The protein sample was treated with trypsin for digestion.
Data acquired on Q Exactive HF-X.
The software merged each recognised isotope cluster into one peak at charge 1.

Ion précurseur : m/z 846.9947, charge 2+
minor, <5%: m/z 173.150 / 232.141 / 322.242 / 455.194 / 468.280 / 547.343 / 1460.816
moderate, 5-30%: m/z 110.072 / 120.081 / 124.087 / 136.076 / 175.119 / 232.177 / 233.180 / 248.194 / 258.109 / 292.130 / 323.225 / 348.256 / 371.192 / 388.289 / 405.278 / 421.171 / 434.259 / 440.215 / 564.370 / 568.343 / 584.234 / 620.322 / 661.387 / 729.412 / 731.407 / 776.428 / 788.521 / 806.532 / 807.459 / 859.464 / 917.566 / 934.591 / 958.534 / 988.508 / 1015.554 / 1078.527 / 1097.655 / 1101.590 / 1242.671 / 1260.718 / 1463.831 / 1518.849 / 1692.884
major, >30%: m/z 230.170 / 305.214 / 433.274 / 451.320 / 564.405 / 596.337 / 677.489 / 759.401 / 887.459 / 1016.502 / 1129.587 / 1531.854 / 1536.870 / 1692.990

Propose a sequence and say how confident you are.
[+304.2071]-QYYQELLK[+304.2071] (0.99)

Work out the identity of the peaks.
136.076 imm(Y), 258.109 QE internal, 292.130 YQ internal, 305.214 intact tag, 371.192 QEL internal, 405.278 a1, 421.171 YQE internal, 433.274 b1, 451.320 y1, 455.194 YYQ internal, 564.405 y2, 568.343 a2, 584.234 YYQE internal, 596.337 b2, 677.489 y3, 731.407 a3, 759.401 b3, 788.521 y4-H2O, 806.532 y4, 859.464 a4, 887.459 b4, 917.566 y5-NH3, 934.591 y5, 988.508 a5, 1016.502 b5, 1097.655 y6, 1101.590 a6, 1129.587 b6, 1242.671 b7, 1260.718 y7, 1692.990 precursor

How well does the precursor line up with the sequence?
The mass error is +0.3 ppm, as the calculated m/z is 846.9945.

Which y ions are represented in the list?
y1, y2, y3, y4, y5, y6 and y7.

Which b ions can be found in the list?
b1, b2, b3, b4, b5, b6 and b7.